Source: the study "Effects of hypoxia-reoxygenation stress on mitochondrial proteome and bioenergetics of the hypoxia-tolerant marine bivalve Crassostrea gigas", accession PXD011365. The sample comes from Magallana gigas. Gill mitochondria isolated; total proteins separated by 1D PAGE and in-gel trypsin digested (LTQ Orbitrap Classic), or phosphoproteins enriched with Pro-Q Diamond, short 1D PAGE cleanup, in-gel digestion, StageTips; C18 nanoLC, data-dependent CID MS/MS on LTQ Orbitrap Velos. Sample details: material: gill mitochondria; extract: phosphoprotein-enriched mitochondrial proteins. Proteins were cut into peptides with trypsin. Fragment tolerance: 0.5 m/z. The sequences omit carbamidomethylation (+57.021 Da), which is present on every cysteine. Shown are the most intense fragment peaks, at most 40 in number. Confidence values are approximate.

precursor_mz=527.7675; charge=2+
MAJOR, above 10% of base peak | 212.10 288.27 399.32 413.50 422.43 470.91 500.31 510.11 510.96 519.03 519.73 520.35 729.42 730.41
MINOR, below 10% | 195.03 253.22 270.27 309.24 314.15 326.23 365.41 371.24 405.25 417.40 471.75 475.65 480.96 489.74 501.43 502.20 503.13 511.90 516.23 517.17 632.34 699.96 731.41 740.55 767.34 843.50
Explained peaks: 519.03 [prec-H2O^2] | 470.91 [y8^2] | 729.42 [y6] | 519.73 [prec-NH3^2] | 422.43 [y7^2] | 500.31 [y4-H2O] | 730.41 [y6+i] | 399.32 [y3-H2O] | 288.27 [y2] | 520.35 [b5-NH3] | 413.50 [y7-H2O^2] | 212.10 [b2] | 365.41 [y6^2] | 195.03 [b2-NH3] | 843.50 [y7] | 270.27 [y2-H2O] | 309.24 [b3-NH3] | 767.34 [b7] | 405.25 [b4-H2O] | 326.23 [b3] | 417.40 [y3] | 632.34 [y5]
Shortlist:
* NPNPNTEIR: 0.99
Modifications: none | Chemical formula: C43H71N15O16 | Explained intensity: 77% | Bonds covered: 6 of 8 | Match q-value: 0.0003